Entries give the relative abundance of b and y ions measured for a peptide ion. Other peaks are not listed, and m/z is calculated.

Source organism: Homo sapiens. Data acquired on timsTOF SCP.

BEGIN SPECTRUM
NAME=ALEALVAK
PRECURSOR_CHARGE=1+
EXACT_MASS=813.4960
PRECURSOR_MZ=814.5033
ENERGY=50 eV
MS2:
  218.150   52 "y2"
  314.171   73 "b3"
  317.218   42 "y3"
  385.208   95 "b4"
  430.302   70 "y4"
  498.292   100 "b5"
  501.340   36 "y5"
  597.361   68 "b6"
  630.382   45 "y6"
  668.398   47 "b7"
END SPECTRUM

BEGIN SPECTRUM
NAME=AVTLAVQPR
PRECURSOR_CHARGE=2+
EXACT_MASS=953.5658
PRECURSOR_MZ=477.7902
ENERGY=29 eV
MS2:
  272.160   38 "b3"
  272.172   37 "y2"
  385.245   49 "b4"
  400.230   50 "y3"
  456.282   82 "b5"
  499.299   100 "y4"
  570.336   100 "y5"
  683.409   57 "b7"
  683.420   58 "y6"
  784.468   58 "y7"
END SPECTRUM

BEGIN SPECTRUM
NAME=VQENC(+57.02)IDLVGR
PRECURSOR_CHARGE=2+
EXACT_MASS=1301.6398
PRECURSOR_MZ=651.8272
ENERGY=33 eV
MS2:
  228.134   53 "b2"
  232.140   53 "y2"
  331.209   91 "y3"
  357.177   49 "b3"
  444.293   69 "y4"
  471.220   51 "b4"
  559.320   100 "y5"
  631.250   68 "b5"
  672.404   66 "y6"
  832.435   84 "y7"
  946.477   48 "y8"
  1075.520   65 "y9"
  1203.579   20 "y10"
END SPECTRUM